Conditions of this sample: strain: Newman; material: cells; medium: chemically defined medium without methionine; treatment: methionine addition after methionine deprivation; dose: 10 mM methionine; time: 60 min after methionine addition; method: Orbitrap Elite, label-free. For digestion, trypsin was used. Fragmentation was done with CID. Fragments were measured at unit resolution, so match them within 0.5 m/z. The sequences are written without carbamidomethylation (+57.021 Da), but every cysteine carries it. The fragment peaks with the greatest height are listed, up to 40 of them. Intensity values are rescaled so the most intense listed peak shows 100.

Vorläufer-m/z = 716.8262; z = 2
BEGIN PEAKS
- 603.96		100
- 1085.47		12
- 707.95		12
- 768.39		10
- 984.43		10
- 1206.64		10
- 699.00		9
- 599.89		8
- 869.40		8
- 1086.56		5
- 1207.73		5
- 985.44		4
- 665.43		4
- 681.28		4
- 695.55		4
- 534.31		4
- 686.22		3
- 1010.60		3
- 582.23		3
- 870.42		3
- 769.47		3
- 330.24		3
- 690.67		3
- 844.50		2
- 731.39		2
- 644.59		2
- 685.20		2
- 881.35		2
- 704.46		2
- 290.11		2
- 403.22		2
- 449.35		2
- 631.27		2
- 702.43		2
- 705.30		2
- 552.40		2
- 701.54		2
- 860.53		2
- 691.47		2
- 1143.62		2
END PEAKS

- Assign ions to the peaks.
  290.11 is y2 +DR | 403.22 is y3 +L | 534.31 is y4 +M | 681.28 is y5 +M(ox) | 768.39 is y6 +S | 869.40 is y7 +T | 984.43 is y8 +D | 1085.47 is y9 +T | 599.89 is y10^2 +I | 449.35 is b4 | 665.43 is b6 +DT | 330.24 is b3-H2O | 881.35 is b8-H2O | 707.95 is precursor-H2O^2 | 769.47 is y6+i | 870.42 is y7+i | 985.44 is y8+i | 1086.56 is y9+i

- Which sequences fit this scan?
  FSITDTSM(ox)MLDR
P(correct): 95%

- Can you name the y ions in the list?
  y2, y3, y4, y5, y6, y7, y8, y9 and y10.

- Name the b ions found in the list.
  b4 and b6.

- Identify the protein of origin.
  DNA-directed RNA polymerase subunit beta' (rpoC, P0C1T4), residues 635 to 646 (other genes whose proteins hold it: 1).